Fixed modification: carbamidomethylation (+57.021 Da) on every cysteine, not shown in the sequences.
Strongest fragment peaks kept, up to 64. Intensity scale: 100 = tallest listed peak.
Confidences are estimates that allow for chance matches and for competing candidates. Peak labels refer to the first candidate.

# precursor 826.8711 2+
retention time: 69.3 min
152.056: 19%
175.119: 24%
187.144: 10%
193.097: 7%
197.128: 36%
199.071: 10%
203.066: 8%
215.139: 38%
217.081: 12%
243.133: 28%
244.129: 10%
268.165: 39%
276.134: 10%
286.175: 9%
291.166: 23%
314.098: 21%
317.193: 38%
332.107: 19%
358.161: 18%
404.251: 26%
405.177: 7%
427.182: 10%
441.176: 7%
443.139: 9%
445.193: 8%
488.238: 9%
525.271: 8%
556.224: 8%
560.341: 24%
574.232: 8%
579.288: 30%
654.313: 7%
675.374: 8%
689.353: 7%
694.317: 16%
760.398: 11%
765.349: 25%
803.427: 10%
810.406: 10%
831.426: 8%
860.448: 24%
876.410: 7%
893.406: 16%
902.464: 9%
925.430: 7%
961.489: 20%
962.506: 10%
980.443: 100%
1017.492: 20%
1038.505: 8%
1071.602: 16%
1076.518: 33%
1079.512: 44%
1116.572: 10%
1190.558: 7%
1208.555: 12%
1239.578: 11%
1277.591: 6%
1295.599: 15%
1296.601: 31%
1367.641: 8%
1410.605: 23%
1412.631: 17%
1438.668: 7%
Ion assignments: y9 980.443, y10 1079.512, a2 215.139, y3 317.193, y5 579.288, b2 243.133, y7 765.349, y1 175.119, y13 1410.605, internal EDS-H2O 314.098, internal EDS 332.107, b3 358.161, y8 893.406, y6 694.317, y11 1208.555, internal SE 217.081, internal SE-H2O 199.071, b4-H2O 427.182, b4 445.193, internal DS 203.066, b5 574.232, b5-H2O 556.224, internal FDAA 405.177
Proposed peptide: LEDSEVSQADFDAAR (prob. 99%)
Modifications: none; Formula: C68H105N19O29; Calculated mass: 1651.7326 Da; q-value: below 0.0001; Protein match: 4-carboxymuconolactone decarboxylase domain/alkylhydroperoxidase AhpD family core domain protein (SPO1392, Q5LTM2); Precursor neutral mass: 1651.728 Da
Looks chimeric with: IKNEMLDGVEGGYTK/2 at m/z 827.41, with y6 654.313, y9 925.430, y10 1038.505, y13 1412.631

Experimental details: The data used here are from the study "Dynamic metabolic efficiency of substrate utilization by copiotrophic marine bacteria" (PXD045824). Species listed for the study: Alteromonas macleodii and Ruegeria pomeroyi DSS-3. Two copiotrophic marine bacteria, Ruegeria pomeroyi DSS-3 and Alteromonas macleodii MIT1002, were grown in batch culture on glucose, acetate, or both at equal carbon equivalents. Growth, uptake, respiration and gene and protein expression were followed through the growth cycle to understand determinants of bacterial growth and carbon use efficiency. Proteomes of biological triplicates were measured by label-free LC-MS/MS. Conditions of this sample: strain: DSS-3; material: cells; medium: glucose + acetate. The digestion used trypsin. The measurements were made on Orbitrap Fusion.